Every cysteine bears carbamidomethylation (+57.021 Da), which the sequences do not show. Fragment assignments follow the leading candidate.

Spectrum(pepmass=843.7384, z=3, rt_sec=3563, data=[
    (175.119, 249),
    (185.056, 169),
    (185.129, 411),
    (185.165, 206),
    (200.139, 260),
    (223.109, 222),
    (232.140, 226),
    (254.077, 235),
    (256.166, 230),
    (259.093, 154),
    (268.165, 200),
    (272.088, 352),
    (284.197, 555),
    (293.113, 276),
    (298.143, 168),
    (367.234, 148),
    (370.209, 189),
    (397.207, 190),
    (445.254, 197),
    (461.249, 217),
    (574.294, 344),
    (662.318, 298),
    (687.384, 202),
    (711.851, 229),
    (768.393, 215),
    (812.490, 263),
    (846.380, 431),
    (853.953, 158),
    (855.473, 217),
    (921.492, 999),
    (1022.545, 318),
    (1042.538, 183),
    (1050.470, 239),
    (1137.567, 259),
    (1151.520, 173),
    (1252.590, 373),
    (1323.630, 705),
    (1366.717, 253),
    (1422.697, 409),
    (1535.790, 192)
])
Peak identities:
175.12 → y1+ +R
445.25 → y4+ +QAA
574.29 → y5+ +E
687.38 → y6+ +I
921.49 → y8+ +PH
461.25 → y8++
1022.55 → y9+ +T
1137.57 → y10+ +D
1252.59 → y11+ +D
1323.63 → y12+ +A
662.32 → y12++
1422.70 → y13+ +V
711.85 → y13++
1535.79 → y14+ +I
768.39 → y14++
185.06 → b2-H2O+
272.09 → b3-H2O+
259.09 → internal EE
284.20 → internal LGI
293.11 → internal YE
Rank 1: DSSYEELGIIVADDTPHIEQAAR (probable)
Mods: none | Theoretical neutral mass: 2528.2031 Da | Precursor mass error: -3.8 ppm | Share of listed intensity explained: 59% | Backbone bonds with an ion: 11 of 22 | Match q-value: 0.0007 | Cleavage: one end was not made by the enzyme

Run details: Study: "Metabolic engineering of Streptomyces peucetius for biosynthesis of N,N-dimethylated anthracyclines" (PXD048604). The material is from Streptomyces peucetius subsp. caesius. Proteins were cut into peptides with trypsin. Mass spectrometer: Q Exactive HF. Fragmentation method: HCD.